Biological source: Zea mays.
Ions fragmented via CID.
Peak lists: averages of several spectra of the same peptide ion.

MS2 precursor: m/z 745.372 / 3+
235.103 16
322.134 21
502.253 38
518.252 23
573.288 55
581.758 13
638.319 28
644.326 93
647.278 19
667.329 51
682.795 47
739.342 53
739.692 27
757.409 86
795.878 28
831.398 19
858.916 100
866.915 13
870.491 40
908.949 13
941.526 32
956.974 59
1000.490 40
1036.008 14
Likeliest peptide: YASPVPSHADHMAILAAPETR (99%)
Mods: none | Elemental formula: C98H152N28O30S | Calculated mass: 2233.0950 Da | Explained intensity: 99%
Peak assignments:
235.103 16 b2
322.134 21 b3
502.253 38 y4
518.252 23 b5
573.288 55 y5
581.758 13 b11++
638.319 28 y18+++
644.326 93 y6
647.278 19 b12++
667.329 51 y19+++
682.795 47 b13++
739.342 53 b14++
739.692 27 prec-NH3+++
757.409 86 y7
795.878 28 b15++
831.398 19 b16++
858.916 100 y16++
866.915 13 b17++
870.491 40 y8
908.949 13 n/a
941.526 32 y9
956.974 59 y18++
1000.490 40 y19++
1036.008 14 y20++